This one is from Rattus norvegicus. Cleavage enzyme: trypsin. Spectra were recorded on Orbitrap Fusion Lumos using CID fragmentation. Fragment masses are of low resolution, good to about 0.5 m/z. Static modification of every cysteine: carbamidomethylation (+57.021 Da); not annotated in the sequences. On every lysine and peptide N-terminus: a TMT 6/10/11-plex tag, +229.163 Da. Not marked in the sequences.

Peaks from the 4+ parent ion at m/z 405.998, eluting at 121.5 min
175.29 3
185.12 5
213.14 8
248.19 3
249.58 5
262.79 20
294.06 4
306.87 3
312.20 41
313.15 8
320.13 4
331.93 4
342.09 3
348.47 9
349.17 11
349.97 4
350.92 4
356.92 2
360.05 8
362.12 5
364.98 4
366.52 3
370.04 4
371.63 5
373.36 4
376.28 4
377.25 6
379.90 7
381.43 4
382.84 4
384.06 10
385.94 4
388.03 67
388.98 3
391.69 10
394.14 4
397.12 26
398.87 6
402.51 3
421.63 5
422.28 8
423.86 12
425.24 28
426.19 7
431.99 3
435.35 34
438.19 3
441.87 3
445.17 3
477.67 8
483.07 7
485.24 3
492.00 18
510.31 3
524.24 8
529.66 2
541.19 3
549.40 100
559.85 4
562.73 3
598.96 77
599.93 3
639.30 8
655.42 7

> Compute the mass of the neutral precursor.
It is 1619.963 Da, since (m/z − 1.00728) × 4 gives that value.

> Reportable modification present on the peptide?
No, none.

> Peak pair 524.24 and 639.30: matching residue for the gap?
Subtraction gives 115.06, which matches the residue mass of aspartate (D) (115.03).

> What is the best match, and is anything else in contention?
  RILEQIDVIHR (0.99)

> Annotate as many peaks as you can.
312.20 (y2), 425.24 (y3), 524.24 (y4), 262.79 (y4^2), 639.30 (y5), 435.35 (b5^2), 492.00 (b6^2), 549.40 (b7^2), 598.96 (b8^2), 426.19 (y3+i)

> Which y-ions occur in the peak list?
y2, y3, y4 and y5.

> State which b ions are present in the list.
b5, b6, b7 and b8.

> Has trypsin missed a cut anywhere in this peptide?
Yes, 1; the enzyme did not cut after R1.